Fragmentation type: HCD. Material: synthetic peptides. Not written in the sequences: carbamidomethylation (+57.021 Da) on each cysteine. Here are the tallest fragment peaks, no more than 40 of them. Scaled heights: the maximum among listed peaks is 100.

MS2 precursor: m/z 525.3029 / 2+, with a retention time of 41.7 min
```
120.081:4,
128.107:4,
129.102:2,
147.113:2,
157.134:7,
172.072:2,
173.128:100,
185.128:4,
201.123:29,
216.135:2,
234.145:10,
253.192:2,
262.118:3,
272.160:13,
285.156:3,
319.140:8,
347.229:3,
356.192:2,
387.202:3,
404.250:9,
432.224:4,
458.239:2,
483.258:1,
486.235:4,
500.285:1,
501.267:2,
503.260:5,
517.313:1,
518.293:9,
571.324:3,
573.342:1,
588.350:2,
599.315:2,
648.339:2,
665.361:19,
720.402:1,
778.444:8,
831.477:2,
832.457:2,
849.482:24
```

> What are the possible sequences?
SIALFNGISK
Assignment confidence: very high, 99%

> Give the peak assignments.
120.08: imm(F) | 129.10: y1-H2O | 147.11: y1 | 157.13: int(IA-CO) | 172.07: int(NG) | 173.13: a2 | 185.13: int(IA) | 201.12: b2 | 216.14: y2-H2O | 234.15: y2 | 262.12: int(FN) | 272.16: b3 | 285.16: int(NGI) | 319.14: int(FNG) | 347.23: y3 | 404.25: y4 | 432.22: int(LFNG) | 500.29: y5-H2O | 501.27: y5-NH3 | 518.29: y5 | 648.34: y6-NH3 | 665.36: y6 | 778.44: y7 | 831.48: y8-H2O | 832.46: y8-NH3 | 849.48: y8

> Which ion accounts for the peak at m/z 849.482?
What appears at m/z 849.482 is y8, namely the last 8 residues (ALFNGISK), charge 1+.

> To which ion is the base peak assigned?
It is a2 at m/z 173.128: the first 2 residues (SI), charge 1+, minus CO.

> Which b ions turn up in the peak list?
b2 and b3.